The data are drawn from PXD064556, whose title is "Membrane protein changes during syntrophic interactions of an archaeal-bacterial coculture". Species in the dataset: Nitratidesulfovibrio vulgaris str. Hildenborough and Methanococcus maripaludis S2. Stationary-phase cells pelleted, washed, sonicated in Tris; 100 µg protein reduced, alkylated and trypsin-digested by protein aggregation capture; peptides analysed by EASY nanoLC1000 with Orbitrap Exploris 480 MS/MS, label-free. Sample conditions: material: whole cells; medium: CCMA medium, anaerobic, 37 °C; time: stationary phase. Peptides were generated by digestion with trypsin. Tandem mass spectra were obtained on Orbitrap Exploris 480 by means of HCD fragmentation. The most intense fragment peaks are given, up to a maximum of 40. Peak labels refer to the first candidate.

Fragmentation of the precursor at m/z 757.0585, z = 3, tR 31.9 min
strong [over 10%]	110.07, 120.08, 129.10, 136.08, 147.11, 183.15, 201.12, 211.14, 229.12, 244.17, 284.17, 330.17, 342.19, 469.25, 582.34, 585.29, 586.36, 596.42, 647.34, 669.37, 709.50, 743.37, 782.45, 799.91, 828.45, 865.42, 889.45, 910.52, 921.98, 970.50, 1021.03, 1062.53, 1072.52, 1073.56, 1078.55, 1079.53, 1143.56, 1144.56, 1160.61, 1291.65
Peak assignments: 147.11 -> y1 +K; 284.17 -> y2 +H; 469.25 -> y4 +NA; 582.34 -> y5 +L; 669.37 -> y6 +S; 782.45 -> y7 +L; 910.52 -> y9 +GA; 1160.61 -> y11 +SY; 1291.65 -> y12 +M; 743.37 -> y14 2+ +GH; 799.91 -> y15 2+ +I; 921.98 -> y17 2+ +IM; 970.50 -> y18 2+ +P; 647.34 -> y18 3+; 1021.03 -> y19 2+ +T; 1078.55 -> y20 2+ +D; 229.12 -> b2 +LD; 330.17 -> b3 +T; 129.10 -> y1-H2O; 201.12 -> a2; 183.15 -> PI-CO internal; 211.14 -> PI internal; 342.19 -> PIM internal; 110.07 -> Imm-H; 136.08 -> Imm-Y
Proposed peptide: LDTPIMIGHMSYGALSLNAHK (confident)
Formula: C100H161N27O29S2
Calculated mass: 2268.1395 Da
Explained intensity: 65%
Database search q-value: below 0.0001
Protein match: Archaeal glutamate synthase [NADPH] (gltB, Q6M137)
Position in protein: 174-194
Taxon: Methanococcus maripaludis
Residues the ladder does not order: I5-M6, G8-H9, S11-Y12, G13-A14, N18-A19